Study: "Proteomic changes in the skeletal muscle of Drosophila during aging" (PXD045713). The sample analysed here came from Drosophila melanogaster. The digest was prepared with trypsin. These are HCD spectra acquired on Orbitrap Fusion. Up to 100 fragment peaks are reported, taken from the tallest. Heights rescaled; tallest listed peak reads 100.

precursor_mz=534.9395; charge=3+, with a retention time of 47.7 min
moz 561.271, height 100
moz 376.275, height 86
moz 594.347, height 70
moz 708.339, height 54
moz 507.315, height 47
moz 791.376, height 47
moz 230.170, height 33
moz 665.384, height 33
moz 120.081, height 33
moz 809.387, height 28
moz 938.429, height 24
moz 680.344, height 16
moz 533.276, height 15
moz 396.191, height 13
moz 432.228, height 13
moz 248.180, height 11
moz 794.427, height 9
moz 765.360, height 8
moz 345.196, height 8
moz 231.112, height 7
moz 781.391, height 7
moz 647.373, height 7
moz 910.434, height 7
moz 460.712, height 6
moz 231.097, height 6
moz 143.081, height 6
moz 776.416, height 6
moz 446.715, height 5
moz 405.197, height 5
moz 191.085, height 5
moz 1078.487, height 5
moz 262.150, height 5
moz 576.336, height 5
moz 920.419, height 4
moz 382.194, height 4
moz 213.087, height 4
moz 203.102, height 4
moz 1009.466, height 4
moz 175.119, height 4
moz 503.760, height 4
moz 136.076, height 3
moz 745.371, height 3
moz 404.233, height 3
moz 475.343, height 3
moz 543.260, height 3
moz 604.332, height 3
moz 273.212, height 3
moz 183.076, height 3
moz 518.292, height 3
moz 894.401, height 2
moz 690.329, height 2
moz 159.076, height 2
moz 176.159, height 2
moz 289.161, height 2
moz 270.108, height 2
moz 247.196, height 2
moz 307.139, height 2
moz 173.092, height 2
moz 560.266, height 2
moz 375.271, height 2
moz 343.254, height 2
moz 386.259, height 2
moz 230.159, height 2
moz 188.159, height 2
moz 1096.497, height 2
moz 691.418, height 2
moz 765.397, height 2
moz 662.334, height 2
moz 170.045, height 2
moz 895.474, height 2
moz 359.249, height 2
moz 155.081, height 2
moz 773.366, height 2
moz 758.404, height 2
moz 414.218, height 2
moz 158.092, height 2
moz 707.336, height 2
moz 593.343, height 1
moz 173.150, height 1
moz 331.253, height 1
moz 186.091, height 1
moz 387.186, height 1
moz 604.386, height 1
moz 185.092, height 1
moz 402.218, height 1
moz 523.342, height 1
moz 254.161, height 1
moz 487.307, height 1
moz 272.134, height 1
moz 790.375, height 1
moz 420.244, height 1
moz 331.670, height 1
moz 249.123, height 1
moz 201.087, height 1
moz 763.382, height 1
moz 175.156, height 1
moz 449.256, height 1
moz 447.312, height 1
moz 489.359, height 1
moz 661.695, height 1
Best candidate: [TMT6plex]-DSEFTEASMK[TMT6plex] (99%)
Calculated monoisotopic mass: 1601.8013 Da | Intensity explained: 82% | Backbone bonds with an ion: 9 of 9 | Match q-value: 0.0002 | Organism: Drosophila melanogaster | Order taken from the database: none
Assigned peaks: 376.275 = y1, 507.315 = y2, 254.161 = y2++, 594.347 = y3, 665.384 = y4, 794.427 = y5, 895.474 = y6, 345.196 = b1, 432.228 = b2, 561.271 = b3, 708.339 = b4, 809.387 = b5, 938.429 = b6, 1009.466 = b7, 1096.497 = b8, 359.249 = y1-NH3, 576.336 = y3-H2O, 289.161 = y3-NH3++, 647.373 = y4-H2O, 776.416 = y5-H2O, 414.218 = b2-H2O, 543.260 = b3-H2O, 690.329 = b4-H2O, 791.376 = b5-H2O, 920.419 = b6-H2O, 1078.487 = b8-H2O, 404.233 = a2, 533.276 = a3, 680.344 = a4, 781.391 = a5, 910.434 = a6, 159.076 = int AS, 173.092 = int EA-CO, 183.076 = int EA-H2O, 201.087 = int EA, 203.102 = int TE-CO, 213.087 = int TE-H2O, 231.097 = int TE, 231.112 = int FT-H2O, 249.123 = int FT, 120.081 = immonium F, 230.170 = intact tag